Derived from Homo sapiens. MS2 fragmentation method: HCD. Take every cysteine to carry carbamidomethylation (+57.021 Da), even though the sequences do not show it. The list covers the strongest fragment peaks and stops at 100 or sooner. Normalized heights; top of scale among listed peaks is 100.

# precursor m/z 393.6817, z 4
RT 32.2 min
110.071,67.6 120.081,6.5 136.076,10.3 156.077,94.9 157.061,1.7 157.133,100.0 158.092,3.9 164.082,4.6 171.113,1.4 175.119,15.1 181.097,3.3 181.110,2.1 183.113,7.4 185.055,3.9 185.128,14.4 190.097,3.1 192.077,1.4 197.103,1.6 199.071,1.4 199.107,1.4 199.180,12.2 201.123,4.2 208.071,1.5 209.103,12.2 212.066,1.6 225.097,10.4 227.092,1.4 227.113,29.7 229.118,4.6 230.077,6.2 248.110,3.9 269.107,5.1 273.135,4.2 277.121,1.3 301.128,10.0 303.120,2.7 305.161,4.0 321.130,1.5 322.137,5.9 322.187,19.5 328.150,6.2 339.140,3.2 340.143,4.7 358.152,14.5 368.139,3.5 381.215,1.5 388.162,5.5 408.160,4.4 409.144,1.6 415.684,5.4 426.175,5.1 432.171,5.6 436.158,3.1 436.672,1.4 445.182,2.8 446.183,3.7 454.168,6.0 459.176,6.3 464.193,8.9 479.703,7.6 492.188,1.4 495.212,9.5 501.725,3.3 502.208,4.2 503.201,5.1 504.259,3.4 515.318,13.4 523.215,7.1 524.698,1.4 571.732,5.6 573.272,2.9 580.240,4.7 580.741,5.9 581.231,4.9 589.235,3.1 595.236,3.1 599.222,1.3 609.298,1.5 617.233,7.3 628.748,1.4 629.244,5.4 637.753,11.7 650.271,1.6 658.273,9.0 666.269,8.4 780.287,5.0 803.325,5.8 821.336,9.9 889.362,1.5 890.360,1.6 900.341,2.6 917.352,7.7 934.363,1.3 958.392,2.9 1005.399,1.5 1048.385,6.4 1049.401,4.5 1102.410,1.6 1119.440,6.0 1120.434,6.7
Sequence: ALLN[+0.9840]NSHYYHMAH (0.80); ALLNN[+0.9840]SHYYHMAH (0.20)
Localization is not certain.
Protein: Dihydrolipoyl dehydrogenase, mitochondrial (DLD, P09622); Location: 90-102; Species: Homo sapiens
Assigned peaks under the best match:
- 156.08: y1+
- 227.11: y2+
- 358.15: y3+
- 495.21: y4+
- 248.11: y4++
- 658.27: y5+
- 821.34: y6+
- 958.39: y7+
- 479.70: y7++
- 523.22: y8++
- 580.24: y9++
- 637.75: y10++
- 185.13: b2+
- 209.10: y2-H2O+
- 340.14: y3-H2O+
- 571.73: y9-NH3++
- 628.75: y10-H2O++
- 629.24: y10-NH3++
- 157.13: a2+
- 197.10: internal SH-CO
- 201.12: internal LN[+0.9840]-CO
- 225.10: internal SH
- 229.12: internal LN[+0.9840]
- 230.08: internal N[+0.9840]N
- 269.11: internal HM
- 273.14: internal HY-CO
- 301.13: internal HY
- 321.13: internal NSH-H2O
- 339.14: internal NSH
- 388.16: internal SHY
- 432.17: internal YHM
- 454.17: internal N[+0.9840]NSH
- 464.19: internal HYY
- 595.24: internal YYHM
- 110.07: immonium H
- 136.08: immonium Y
- 580.74: y9++ iso1